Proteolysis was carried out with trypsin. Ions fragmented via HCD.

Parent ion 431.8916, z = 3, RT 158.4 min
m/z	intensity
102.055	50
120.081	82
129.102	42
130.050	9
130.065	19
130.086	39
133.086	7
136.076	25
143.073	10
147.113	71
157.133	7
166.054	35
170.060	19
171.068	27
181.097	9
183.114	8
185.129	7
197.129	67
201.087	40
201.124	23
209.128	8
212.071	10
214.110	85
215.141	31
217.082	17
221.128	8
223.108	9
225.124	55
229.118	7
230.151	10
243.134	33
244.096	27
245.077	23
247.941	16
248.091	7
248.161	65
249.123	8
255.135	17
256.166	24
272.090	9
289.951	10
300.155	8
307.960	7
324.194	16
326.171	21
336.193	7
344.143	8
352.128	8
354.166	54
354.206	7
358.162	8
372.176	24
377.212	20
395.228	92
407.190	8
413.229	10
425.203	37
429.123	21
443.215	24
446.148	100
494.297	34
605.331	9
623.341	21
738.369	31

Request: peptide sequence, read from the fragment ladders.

Converting the precursor at m/z 431.8916 (3+) to neutral mass gives 1292.653 Da.

Starting from water plus a proton (19.018), the y series reads from the C-terminus:
y1 147.113: +128.095 = K
y2 248.161: +101.048 = T
y3 395.228: +147.067 = F
y4 494.297: +99.069 = V
y5 623.341: +129.044 = E
y6 738.369: +115.028 = D
From: last y ion; to: whole peptide (MH+); difference: 555.29 = a stretch that the mass alone does not identify

b ladder as read from the N-terminus, with a proton (1.007) as the base:
b2 243.134: +242.127 = tentatively E + L/I, or K + N, order unknown
b3 372.176: +129.042 = E
b4 443.215: +71.039 = A

Given the precursor mass, the b ion at 443.215 and the y ion at 738.369 break bonds that are 113.08 apart: L/I

Sequence with mass gaps: [242.127]EALDEVFTK. Read L as L or I.

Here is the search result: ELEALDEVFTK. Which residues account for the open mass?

242.127: EL, 242.127 by calculation
The whole peptide comes to 1292.650 Da, against 1292.653 measured.

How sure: 99%
Ions assigned: a1 102.055 | imm F 120.081 | y1-H2O 129.102 | y1-NH3 130.086 | y1 147.113 | int(AL-CO) 157.133 | int(AL) 185.129 | int(EA) 201.087 | int(LD-CO) 201.124 | a2 215.141 | int(DE-CO) 217.082 | int(FT-CO) 221.128 | b2-H2O 225.124 | int(LD) 229.118 | y2-H2O 230.151 | b2 243.134 | int(DE) 245.077 | y2 248.161 | int(FT) 249.123 | int(ALD) 300.155 | int(DEV) 344.143 | b3-H2O 354.166 | int(LDE) 358.162 | b3 372.176 | y3 395.228 | b4-H2O 425.203 | b4 443.215 | y4 494.297 | y5-H2O 605.331 | y5 623.341 | y6 738.369